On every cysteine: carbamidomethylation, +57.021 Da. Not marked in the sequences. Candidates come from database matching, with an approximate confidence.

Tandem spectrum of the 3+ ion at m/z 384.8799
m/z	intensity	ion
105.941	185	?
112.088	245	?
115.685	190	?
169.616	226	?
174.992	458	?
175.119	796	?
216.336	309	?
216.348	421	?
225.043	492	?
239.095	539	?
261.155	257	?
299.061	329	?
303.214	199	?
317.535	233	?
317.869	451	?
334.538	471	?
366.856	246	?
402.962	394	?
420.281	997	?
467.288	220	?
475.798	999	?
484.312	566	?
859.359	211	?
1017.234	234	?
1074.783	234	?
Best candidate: no reliable match
Measured neutral mass: 1151.618 Da

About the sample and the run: Material from Homo sapiens was analysed. Data were collected on Q Exactive HF.